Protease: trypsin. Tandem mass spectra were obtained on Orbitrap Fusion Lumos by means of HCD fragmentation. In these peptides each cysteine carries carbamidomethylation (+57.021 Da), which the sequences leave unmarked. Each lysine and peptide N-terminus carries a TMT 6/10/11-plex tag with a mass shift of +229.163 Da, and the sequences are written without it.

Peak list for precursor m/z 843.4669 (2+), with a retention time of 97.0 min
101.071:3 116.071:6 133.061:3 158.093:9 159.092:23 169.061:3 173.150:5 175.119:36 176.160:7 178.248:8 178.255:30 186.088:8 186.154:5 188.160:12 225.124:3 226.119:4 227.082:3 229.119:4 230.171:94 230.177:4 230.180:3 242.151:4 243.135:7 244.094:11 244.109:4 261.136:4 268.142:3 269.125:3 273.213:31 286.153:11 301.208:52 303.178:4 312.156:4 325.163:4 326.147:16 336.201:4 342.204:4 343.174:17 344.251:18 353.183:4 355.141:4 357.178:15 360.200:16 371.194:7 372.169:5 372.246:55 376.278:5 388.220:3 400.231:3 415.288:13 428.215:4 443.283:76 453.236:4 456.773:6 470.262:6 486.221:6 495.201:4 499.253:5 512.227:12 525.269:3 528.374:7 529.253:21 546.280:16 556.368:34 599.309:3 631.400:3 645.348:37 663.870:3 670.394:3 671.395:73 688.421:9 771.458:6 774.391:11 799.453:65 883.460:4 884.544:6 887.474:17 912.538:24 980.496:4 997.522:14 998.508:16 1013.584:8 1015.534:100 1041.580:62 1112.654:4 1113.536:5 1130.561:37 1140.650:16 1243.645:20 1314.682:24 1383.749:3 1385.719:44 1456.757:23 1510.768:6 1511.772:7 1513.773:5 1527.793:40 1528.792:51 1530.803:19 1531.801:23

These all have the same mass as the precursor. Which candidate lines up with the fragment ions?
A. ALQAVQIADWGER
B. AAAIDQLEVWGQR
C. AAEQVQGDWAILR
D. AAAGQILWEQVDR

Option B.

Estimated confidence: very strong
Explained peaks: 101.071 Q immonium, 158.093 y1-NH3, 159.092 W immonium, 175.119 y1, 186.088 internal GQ, 225.124 internal LE-H2O, 229.119 internal ID, 230.171 intact tag, 242.151 internal QL, 243.135 internal LE, 244.094 internal DQ, 244.109 internal WG, 273.213 a1, 286.153 y2-NH3, 301.208 b1, 303.178 y2, 342.204 internal LEV, 343.174 y3-NH3, 344.251 a2, 353.183 internal QLE-H2O, 357.178 internal IDQ, 360.200 y3, 371.194 internal QLE, 372.169 internal WGQ, 372.246 b2, 415.288 a3, 428.215 internal AIDQ, 443.283 b3, 470.262 internal IDQL, 486.221 internal DQLE, 528.374 a4, 529.253 y4-NH3, 546.280 y4, 556.368 b4, 645.348 y5, 671.395 b5, 771.458 a6, 774.391 y6, 799.453 b6, 884.544 a7, 887.474 y7, 912.538 b7, 997.522 y8-H2O, 998.508 y8-NH3, 1013.584 a8, 1015.534 y8, 1041.580 b8, 1112.654 a9, 1113.536 y9-NH3, 1130.561 y9, 1140.650 b9, 1243.645 y10, 1314.682 y11, 1383.749 b11, 1385.719 y12